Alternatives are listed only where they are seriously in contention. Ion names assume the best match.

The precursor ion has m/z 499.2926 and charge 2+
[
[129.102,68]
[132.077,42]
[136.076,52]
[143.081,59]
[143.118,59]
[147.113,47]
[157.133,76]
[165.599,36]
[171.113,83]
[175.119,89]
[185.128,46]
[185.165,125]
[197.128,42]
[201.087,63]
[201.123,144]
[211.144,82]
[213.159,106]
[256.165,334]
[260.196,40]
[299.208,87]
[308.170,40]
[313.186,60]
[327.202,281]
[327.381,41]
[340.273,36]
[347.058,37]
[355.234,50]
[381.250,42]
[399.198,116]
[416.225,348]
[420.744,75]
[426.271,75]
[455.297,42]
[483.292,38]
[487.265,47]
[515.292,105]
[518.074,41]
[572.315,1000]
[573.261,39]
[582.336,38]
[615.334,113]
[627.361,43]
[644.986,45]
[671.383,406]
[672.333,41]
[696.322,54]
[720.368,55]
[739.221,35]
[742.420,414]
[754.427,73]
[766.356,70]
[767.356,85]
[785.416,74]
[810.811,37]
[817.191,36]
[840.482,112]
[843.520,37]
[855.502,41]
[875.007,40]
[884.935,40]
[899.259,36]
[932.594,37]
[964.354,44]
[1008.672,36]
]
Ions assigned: y1 +R at 175.12, y4 +PSG at 416.23, y5 +V at 515.29, y6 +G at 572.32, y7 +V at 671.38, y8 +A at 742.42, y9 +L at 855.50, b2 +AA at 143.08, b3 +L at 256.17, b4 +A at 327.20, b5 +V at 426.27, b6 +G at 483.29, y4-NH3 at 399.20, a4 at 299.21, a6 at 455.30, AV-CO internal at 143.12, AL-CO internal at 157.13, AV internal at 171.11, AL internal at 185.13, VP internal at 197.13, ALAV internal at 355.23
Peptide call: AALAVGVPSGR (very high)
Modifications: none
Formula: C43H76N14O13
Theoretical neutral mass: 996.5716 Da
Mass error: -1.0 ppm
Source protein: Flagellar associated protein (CHLRE_12g486550v5, A0A2K3D2F0)
Protein positions: 449-459
Residues whose order the peaks leave open: P8-G10

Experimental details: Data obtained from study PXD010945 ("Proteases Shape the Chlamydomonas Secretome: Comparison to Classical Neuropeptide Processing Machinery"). The specimen is from Chlamydomonas reinhardtii. Experimental condition: material: soluble secretome of mating gametes; extract: SDS-PAGE gel slice, tryptic digest. Protease used: trypsin. Acquisition was done on Orbitrap Fusion.